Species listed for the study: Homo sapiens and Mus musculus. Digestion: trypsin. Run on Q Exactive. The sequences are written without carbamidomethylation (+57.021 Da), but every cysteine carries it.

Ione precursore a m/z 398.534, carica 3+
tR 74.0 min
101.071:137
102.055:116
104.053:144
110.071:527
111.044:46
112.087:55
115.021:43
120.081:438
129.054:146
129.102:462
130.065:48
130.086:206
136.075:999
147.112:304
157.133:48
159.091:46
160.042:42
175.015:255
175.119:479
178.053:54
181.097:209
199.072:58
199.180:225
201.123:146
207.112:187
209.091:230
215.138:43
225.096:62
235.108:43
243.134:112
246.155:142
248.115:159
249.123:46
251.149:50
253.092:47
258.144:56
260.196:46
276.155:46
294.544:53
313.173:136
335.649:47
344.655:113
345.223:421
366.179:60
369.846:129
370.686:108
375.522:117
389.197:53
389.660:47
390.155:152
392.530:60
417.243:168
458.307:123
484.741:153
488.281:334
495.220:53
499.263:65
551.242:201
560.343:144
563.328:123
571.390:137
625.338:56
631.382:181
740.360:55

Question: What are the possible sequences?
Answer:
- QPDLDHALER [99%]

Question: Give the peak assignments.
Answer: 101.071 [a1], 102.055 [imm E], 110.071 [imm H], 112.087 [imm R-NH3], 175.119 [y1], 209.091 [b2-NH3], 313.173 [y5²⁺], 344.655 [b6-H2O²⁺], 370.686 [y6²⁺], 392.530 [precursor-H2O³⁺], 417.243 [y3], 484.741 [y8²⁺], 488.281 [y4], 551.242 [b5-H2O], 625.338 [y5], 740.360 [y6]

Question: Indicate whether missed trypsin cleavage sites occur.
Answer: No missed sites.

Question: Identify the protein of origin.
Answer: Ribosome-releasing factor 2, mitochondrial (Gfm2, Q8R2Q4, Mus musculus), residues 501 to 510.

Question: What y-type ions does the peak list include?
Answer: y1, y3, y4, y5, y6 and y8.

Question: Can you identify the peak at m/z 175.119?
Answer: The peak at m/z 175.119 is assigned to y1, which represents the last residue (R), charge 1+.